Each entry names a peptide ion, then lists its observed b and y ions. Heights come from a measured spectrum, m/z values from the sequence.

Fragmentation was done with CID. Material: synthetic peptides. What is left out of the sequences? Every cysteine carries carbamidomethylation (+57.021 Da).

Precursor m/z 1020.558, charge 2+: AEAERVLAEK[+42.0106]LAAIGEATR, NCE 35
347.204 <5> = y3; 401.167 <2> = b4; 476.246 <1> = y4;
533.268 <13> = y5; 557.268 <8> = b5; 570.306 <2> = b10(2+);
626.848 <2> = b11(2+); 646.352 <9> = y6; 656.336 <2> = b6;
662.367 <2> = b12(2+); 717.389 <10> = y7; 742.428 <4> = y14(2+);
754.428 <2> = b14(2+); 769.420 <6> = b7; 782.938 <1> = b15(2+);
788.426 <11> = y8; 820.478 <40> = y15(2+); 840.457 <8> = b8;
847.460 <2> = b16(2+); 882.978 <4> = b17(2+); 884.999 <12> = y16(2+);
901.510 <25> = y9; 920.518 <100> = y17(2+); 933.502 <5> = b18(2+);
969.500 <27> = b9; 985.039 <2> = y18(2+); 1071.616 <41> = y10;
1139.605 <13> = b10; 1200.658 <13> = y11; 1252.690 <8> = b11;
1271.695 <21> = y12; 1323.727 <8> = b12; 1384.779 <20> = y13;
1394.764 <10> = b13; 1483.848 <15> = y14; 1507.848 <13> = b14;
1564.869 <2> = b15; 1693.912 <12> = b16; 1764.949 <3> = b17;
1865.997 <5> = b18

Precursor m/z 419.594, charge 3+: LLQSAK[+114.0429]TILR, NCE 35
175.119 <9> = y1; 201.147 <4> = y3(2+); 227.175 <55> = b2;
251.671 <4> = y4(2+); 288.203 <42> = y2; 355.234 <22> = b3;
372.740 <43> = y5(2+); 378.224 <21> = b6(2+); 401.287 <71> = y3;
408.259 <51> = y6(2+); 428.748 <4> = b7(2+); 442.266 <14> = b4;
451.775 <39> = y7(2+); 485.290 <12> = b8(2+); 502.335 <67> = y4;
513.303 <12> = b5; 515.804 <100> = y8(2+); 541.832 <3> = b9(2+);
572.346 <39> = y9(2+); 744.473 <2> = y5; 755.441 <3> = b6;
856.489 <3> = b7

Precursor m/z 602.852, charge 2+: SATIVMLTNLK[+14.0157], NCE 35
260.124 <12> = b3; 274.213 <12> = y2; 373.208 <26> = b4;
388.255 <74> = y3; 416.752 <2> = y7(2+); 472.277 <50> = b5;
473.294 <8> = y8(2+); 489.303 <95> = y4; 523.818 <35> = y9(2+);
559.336 <13> = y10(2+); 716.401 <46> = b7; 733.428 <100> = y6;
817.449 <38> = b8; 832.496 <90> = y7; 931.492 <8> = b9;
945.580 <20> = y8; 1044.576 <11> = b10; 1046.628 <8> = y9

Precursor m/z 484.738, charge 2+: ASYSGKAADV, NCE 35
159.076 <6> = b2; 233.113 <22> = y2; 304.150 <35> = y3;
322.140 <10> = b3; 368.685 <3> = b8(2+); 375.187 <11> = y4;
405.703 <100> = y8(2+); 409.172 <30> = b4; 426.198 <38> = b9(2+);
449.219 <16> = y9(2+); 466.193 <60> = b5; 503.282 <6> = y5;
560.304 <60> = y6; 594.288 <6> = b6; 647.336 <52> = y7;
665.325 <3> = b7; 736.362 <38> = b8; 810.399 <43> = y8;
851.389 <40> = b9

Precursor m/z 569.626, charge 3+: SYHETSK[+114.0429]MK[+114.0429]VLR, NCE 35
175.119 <8> = y1; 251.103 <6> = b2; 288.203 <24> = y2;
315.208 <6> = y4(2+); 353.146 <2> = b6(2+); 380.729 <16> = y5(2+);
387.271 <35> = y3; 388.162 <20> = b3; 474.215 <12> = b7(2+);
501.797 <31> = y6(2+); 517.204 <24> = b4; 539.735 <29> = b8(2+);
545.313 <20> = y7(2+); 595.837 <31> = y8(2+); 618.252 <10> = b5;
629.409 <47> = y4; 660.359 <61> = y9(2+); 705.284 <10> = b6;
710.338 <24> = b10(2+); 728.888 <100> = y10(2+); 760.450 <31> = y5;
766.880 <35> = b11(2+); 810.420 <4> = y11(2+); 947.422 <6> = b7;
1078.462 <6> = b8; 1190.667 <4> = y8

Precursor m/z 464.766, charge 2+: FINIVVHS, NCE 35
243.109 <5> = y2; 261.160 <32> = b2; 334.690 <6> = y6(2+);
342.177 <10> = y3; 375.203 <18> = b3; 391.232 <1> = y7(2+);
412.245 <12> = b7(2+); 441.246 <26> = y4; 488.287 <10> = b4;
554.330 <12> = y5; 587.355 <6> = b5; 668.373 <100> = y6;
686.424 <4> = b6; 781.457 <2> = y7

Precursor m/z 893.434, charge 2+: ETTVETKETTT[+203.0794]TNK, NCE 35
261.156 <14> = y2; 332.145 <9> = b3; 362.203 <35> = y3;
395.203 <15> = b7(2+); 431.214 <26> = b4; 499.238 <3> = y7(2+);
560.256 <19> = b5; 613.809 <4> = y9(2+); 661.304 <25> = b6;
666.330 <27> = y4; 678.330 <17> = y10(2+); 727.865 <58> = y11(2+);
767.378 <23> = y5; 778.388 <12> = y12(2+); 789.399 <31> = b7;
828.912 <29> = y13(2+); 868.426 <43> = y6; 918.441 <33> = b8;
997.468 <83> = y7; 1019.489 <56> = b9; 1120.537 <65> = b10;
1125.563 <61> = y8; 1226.611 <100> = y9; 1355.654 <67> = y10;
1424.664 <2> = b11; 1454.722 <60> = y11

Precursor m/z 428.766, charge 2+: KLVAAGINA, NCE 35
204.098 <45> = y2; 242.186 <5> = b2; 317.182 <4> = y3;
327.221 <13> = b7(2+); 341.255 <44> = b3; 374.203 <41> = y4;
384.242 <45> = b8(2+); 412.292 <27> = b4; 445.241 <15> = y5;
483.329 <74> = b5; 516.278 <38> = y6; 540.350 <17> = b6;
615.346 <6> = y7; 653.434 <100> = b7; 767.477 <17> = b8

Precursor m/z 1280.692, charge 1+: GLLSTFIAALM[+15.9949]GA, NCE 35
549.270 <6> = y6; 662.354 <8> = y7; 732.429 <6> = b7;
803.466 <12> = b8; 809.423 <4> = y8; 874.503 <29> = b9;
910.470 <9> = y9; 987.587 <36> = b10; 997.502 <4> = y10;
1110.586 <5> = y11; 1134.623 <59> = b11; 1191.644 <100> = b12

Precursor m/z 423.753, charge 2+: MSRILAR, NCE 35
175.119 <54> = y1; 219.080 <7> = b2; 244.636 <3> = b4(2+);
246.156 <18> = y2; 301.178 <1> = b5(2+); 314.716 <14> = y5(2+);
336.697 <3> = b6(2+); 358.232 <26> = y6(2+); 359.240 <34> = y3;
375.181 <24> = b3; 472.324 <66> = y4; 488.265 <7> = b4;
601.349 <34> = b5; 628.425 <2> = y5; 672.386 <100> = b6;
715.457 <1> = y6

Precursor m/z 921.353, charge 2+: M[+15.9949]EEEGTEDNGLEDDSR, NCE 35
262.151 <11> = y2; 277.085 <9> = b2; 377.178 <17> = y3;
406.128 <31> = b3; 492.205 <48> = y4; 510.715 <4> = y9(2+);
535.170 <33> = b4; 575.236 <2> = y10(2+); 592.192 <11> = b5;
621.247 <88> = y5; 625.760 <2> = y11(2+); 693.240 <16> = b6;
718.792 <4> = y13(2+); 734.332 <19> = y6; 783.314 <16> = y14(2+);
791.353 <67> = y7; 822.282 <25> = b7; 847.835 <5> = y15(2+);
905.396 <72> = y8; 937.309 <20> = b8; 1020.423 <91> = y9;
1051.352 <17> = b9; 1108.374 <10> = b10; 1149.465 <66> = y10;
1221.458 <22> = b11; 1250.513 <28> = y11; 1307.535 <100> = y12;
1350.500 <15> = b12; 1436.577 <52> = y13; 1465.527 <13> = b13;
1565.620 <25> = y14; 1580.554 <21> = b14; 1667.586 <5> = b15